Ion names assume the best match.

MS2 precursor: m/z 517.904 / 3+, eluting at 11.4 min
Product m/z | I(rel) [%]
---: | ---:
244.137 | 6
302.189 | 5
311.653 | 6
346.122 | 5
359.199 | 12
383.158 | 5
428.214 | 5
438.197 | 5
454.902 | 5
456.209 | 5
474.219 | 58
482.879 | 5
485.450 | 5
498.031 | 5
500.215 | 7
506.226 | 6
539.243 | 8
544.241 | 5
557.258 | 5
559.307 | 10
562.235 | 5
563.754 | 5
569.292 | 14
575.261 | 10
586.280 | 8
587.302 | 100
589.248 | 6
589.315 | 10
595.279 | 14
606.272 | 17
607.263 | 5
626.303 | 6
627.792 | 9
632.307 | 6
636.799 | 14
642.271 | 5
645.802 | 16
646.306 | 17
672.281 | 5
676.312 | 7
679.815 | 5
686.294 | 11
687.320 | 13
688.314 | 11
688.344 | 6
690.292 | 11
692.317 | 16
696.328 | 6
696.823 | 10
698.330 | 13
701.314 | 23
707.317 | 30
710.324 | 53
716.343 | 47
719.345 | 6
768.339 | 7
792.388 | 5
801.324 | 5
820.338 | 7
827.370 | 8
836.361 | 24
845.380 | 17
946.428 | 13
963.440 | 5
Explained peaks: 606.27 -> y5; 707.32 -> y6; 836.36 -> y7; 474.22 -> b4; 587.30 -> b5; 716.34 -> b6; 845.38 -> b7; 946.43 -> b8; 595.28 -> b10++; 645.80 -> b11++; 710.32 -> b12++; 346.12 -> y3-NH3; 589.25 -> y5-NH3; 690.29 -> y6-NH3; 456.21 -> b4-H2O; 569.29 -> b5-H2O; 698.33 -> b6-H2O; 827.37 -> b7-H2O; 586.28 -> b10-H2O++; 636.80 -> b11-H2O++; 701.31 -> b12-H2O++; 559.31 -> a5; 688.34 -> a6; 646.31 -> b11++ iso1
Best candidate: KTEDLEETKDTEN 0.99
Modifications: none
Formula: C62H102N16O30
Calculated monoisotopic mass: 1550.6948 Da
Matched intensity: 66%
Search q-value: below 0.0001
Precursor neutral mass: 1550.690 Da

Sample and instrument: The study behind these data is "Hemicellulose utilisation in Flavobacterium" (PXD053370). Species of origin: Flavobacterium sp. F52. Proteins were cut into peptides with trypsin. Spectrometer: Orbitrap Fusion.